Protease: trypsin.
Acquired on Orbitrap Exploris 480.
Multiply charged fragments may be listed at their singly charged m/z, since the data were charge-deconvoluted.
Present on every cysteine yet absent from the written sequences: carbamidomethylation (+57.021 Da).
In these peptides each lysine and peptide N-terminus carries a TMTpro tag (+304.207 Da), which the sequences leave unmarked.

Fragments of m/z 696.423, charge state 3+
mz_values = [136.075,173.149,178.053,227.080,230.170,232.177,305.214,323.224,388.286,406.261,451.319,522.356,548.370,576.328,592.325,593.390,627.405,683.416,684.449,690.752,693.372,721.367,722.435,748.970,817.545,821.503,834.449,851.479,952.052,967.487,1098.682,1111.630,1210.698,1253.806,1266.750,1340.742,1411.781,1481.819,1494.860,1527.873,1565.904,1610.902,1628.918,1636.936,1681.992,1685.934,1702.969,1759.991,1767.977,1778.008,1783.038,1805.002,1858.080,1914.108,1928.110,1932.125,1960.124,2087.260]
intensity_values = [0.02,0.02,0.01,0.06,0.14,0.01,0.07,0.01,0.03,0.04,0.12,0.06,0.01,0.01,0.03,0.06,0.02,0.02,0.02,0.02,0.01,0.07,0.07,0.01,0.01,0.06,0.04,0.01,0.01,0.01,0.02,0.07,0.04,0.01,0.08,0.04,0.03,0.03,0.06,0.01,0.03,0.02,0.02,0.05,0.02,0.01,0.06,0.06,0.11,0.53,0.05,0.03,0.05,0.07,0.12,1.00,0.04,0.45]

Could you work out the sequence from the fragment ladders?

Precursor (3+) at m/z 696.423: neutral mass 2086.247 Da.

The y ions, taken from the C-terminus, build up from water plus a proton (19.018):
y1 451.319: +432.301 = K(+304.21)
y2 522.356: +71.037 = A
y3 593.390: +71.034 = A
y4 722.435: +129.045 = E
y5 821.503: +99.068 = V
y6 1253.806: +432.303 = K(+304.21)
y ion 1681.992: +428.186 = residues left unassigned
Step from the final y ion to the whole peptide (MH+): 405.26 = T with the terminal +304.21

The b series is read from the N-terminus and starts from a proton (1.007):
b1 406.261: +405.254 = T with the terminal +304.21
b ion 592.325: +186.064 = perhaps W, or A + D, or E + G (order unknown)
b ion 721.367: +129.042 = E
b ion 834.449: +113.082 = L/I
b ion 1266.750: +432.301 = K(+304.21)
b ion 1494.860: +228.110 = perhaps D + L/I, or E + V, or M + P (order unknown)
b ion 1565.904: +71.044 = A
b ion 1636.936: +71.032 = A
Interval from the last b ion to the full peptide (MH+ less H2O): 432.31 = K(+304.21)

That gives T<186.064>ELKVEAAK; these steps do not settle the rest. Mass does not tell L from I, so L stands for either.

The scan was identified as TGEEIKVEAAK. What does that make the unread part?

GE weighs 186.064, for the gap of 186.064.
Total: 2086.246 Da calculated, 2086.247 Da from the precursor.

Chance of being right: 0.99
Annotated peaks: intact tag (305.214), b1 (406.261), y1 (451.319), y2 (522.356), b3 (592.325), y3 (593.390), y6(2+) (627.405), b7(2+) (683.416), prec-NH3(3+) (690.752), a4 (693.372), b4 (721.367), y4 (722.435), y5 (821.503), b5 (834.449), y6 (1253.806), b6 (1266.750), b8 (1494.860), b9 (1565.904), b10 (1636.936), y10 (1681.992)